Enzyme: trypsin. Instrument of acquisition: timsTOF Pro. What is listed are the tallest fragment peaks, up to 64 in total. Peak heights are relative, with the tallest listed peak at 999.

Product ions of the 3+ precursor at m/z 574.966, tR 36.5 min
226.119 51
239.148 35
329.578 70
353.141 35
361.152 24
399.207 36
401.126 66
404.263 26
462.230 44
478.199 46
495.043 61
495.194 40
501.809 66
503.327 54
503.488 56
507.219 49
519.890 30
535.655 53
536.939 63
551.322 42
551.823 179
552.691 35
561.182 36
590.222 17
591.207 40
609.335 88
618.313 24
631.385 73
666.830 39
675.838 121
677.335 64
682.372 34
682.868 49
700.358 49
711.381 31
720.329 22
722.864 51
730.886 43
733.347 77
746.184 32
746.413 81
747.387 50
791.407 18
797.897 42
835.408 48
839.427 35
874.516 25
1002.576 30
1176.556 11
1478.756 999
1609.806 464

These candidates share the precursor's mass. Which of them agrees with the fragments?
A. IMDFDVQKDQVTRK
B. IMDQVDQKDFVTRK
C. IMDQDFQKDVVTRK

IMDFDVQKDQVTRK, choice A.

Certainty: 99%
Peak labels: y3 = 404.263, y4 = 503.327, y5 = 631.385, y6 = 746.413, y7 = 874.516, y8 = 1002.576, y9²⁺ = 551.322, y11²⁺ = 682.372, y12 = 1478.756, y13 = 1609.806, b4 = 507.219, y12-H2O²⁺ = 730.886, y11²⁺ iso1 = 682.868